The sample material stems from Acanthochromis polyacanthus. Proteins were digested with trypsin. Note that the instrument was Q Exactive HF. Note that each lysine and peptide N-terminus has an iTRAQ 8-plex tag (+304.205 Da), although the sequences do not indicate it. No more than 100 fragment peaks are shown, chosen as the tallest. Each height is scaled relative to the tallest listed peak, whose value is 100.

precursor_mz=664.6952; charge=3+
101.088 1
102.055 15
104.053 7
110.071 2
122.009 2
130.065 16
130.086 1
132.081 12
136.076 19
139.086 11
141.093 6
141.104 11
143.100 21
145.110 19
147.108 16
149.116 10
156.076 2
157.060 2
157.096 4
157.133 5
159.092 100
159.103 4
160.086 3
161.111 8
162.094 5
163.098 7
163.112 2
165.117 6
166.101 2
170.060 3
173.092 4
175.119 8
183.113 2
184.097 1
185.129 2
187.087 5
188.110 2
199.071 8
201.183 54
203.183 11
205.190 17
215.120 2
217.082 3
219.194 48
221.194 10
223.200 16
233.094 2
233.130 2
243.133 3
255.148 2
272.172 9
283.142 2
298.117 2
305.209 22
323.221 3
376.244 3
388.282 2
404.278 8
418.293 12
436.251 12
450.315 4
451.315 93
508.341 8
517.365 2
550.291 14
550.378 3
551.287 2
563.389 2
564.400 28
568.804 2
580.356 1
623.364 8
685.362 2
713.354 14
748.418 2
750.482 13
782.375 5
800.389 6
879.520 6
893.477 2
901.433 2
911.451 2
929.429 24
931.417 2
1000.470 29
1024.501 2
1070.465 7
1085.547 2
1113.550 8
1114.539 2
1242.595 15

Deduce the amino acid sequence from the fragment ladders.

Precursor m/z 664.6952, charge 3+, neutral mass 1991.064 Da.

y series (read from the C-terminus; start 19.018, water plus a proton):
y1 451.315: +432.297 = K(+304.21)
y2 564.400: +113.085 = L/I
y3 750.482: +186.082 = W
y4 879.520: +129.038 = E
Mass difference, last y ion to MH+: 1112.55 = a gap of unknown composition

In the b series, reading runs from the N-terminus and begins at a proton (1.007):
b1 436.251: +435.244 = M with the terminal +304.21
b2 550.291: +114.040 = N
b3 713.354: +163.063 = Y
b4 800.389: +87.035 = S
b5 929.429: +129.040 = E
b6 1000.470: +71.041 = A
b7 1113.550: +113.080 = L/I
b8 1242.595: +129.045 = E
What remains between the final b ion and the whole peptide (MH+, less water)? 731.47 = a gap of unknown composition

The peptide MNYSEAIEWLK is the match, with a theoretical mass of 1991.065 Da. The mass differences alone cannot distinguish L from I.

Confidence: firm, 99%
Fragment annotation:
y1: 451.315
y2: 564.400
y3: 750.482
y4: 879.520
b1: 436.251
b2: 550.291
b3: 713.354
b4: 800.389
b5: 929.429
b6: 1000.470
b7: 1113.550
b8: 1242.595
b4-H2O: 782.375
a3: 685.362
a5: 901.433
int(AI-CO): 157.133
int(AI): 185.129
int(SE-H2O): 199.071
int(SE): 217.082
int(IE): 243.133
imm(E): 102.055
imm(M): 104.053
imm(Y): 136.076
imm(W): 159.092
tag ion: 305.209